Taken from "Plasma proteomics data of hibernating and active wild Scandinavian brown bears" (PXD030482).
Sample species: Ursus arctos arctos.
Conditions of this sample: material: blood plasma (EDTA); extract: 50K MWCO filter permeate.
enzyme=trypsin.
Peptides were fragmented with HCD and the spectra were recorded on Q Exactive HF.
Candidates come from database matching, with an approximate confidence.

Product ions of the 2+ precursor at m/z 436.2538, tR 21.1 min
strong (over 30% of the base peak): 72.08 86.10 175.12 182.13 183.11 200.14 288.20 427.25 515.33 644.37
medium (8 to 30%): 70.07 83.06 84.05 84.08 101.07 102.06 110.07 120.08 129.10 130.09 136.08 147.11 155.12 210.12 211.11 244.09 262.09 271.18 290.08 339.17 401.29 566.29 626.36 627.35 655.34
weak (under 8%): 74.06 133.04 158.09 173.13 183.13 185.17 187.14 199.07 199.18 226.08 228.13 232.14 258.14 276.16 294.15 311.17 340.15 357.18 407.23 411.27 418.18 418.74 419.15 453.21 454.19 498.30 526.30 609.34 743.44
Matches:
1) QVENIIR (50%)
2) QVENLIR (50%)
Leucine and isoleucine cannot be told apart here.
Neutral mass: 870.493 Da
Ions assigned under the best match: y1 at 175.12, y2 at 288.20, y3 at 401.29, y4 at 515.33, y5 at 644.37, y6 at 743.44, b2 at 228.13, b3 at 357.18, y1-NH3 at 158.09, y2-NH3 at 271.18, y4-NH3 at 498.30, y5-H2O at 626.36, y5-NH3 at 627.35, b2-H2O at 210.12, b2-NH3 at 211.11, b3-H2O at 339.17, b3-NH3 at 340.15, b4-H2O at 453.21, b4-NH3 at 454.19, b5-H2O at 566.29, a1 at 101.07, a2 at 200.14, prec-H2O^2 at 427.25, internal-EN-H2O at 226.08, internal-EN at 244.09, imm V at 72.08, imm E-H2O at 84.05, imm L/I at 86.10, imm E at 102.06